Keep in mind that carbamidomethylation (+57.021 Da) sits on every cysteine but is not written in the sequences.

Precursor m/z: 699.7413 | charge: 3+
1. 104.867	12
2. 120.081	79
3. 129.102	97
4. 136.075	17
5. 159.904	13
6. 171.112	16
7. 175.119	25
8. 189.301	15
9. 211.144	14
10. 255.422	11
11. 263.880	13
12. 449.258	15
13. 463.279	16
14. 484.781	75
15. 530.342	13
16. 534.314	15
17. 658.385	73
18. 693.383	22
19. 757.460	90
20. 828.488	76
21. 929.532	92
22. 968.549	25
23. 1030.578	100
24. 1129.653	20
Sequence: FKKDPPLAAVTTAVQELLR - high
Chemical formula: C96H161N25O27 | Error: +1.3 ppm | Matched intensity: 76% | Bonds covered: 8 of 18 | From protein: Superkiller complex protein 2 (SKIC2, Q15477) | Residues: 952-970 | Organism: Homo sapiens | Observed mass: 2096.202 Da
Ion assignments: 120.081 (immonium F), 171.112 (AV internal), 175.119 (y1), 211.144 (PL internal), 449.258 (b8 2+), 484.781 (b9 2+), 534.314 (b10 2+), 658.385 (y5), 757.460 (y6), 828.488 (y7), 929.532 (y8), 968.549 (b9), 1030.578 (y9), 1129.653 (y10)

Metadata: Source species: Homo sapiens. Experimental condition: run type: fraction series; material: kidney cortex biopsy, pooled; fraction: gel slice 06. The protein sample was treated with trypsin for digestion. Note that the instrument was Q Exactive HF.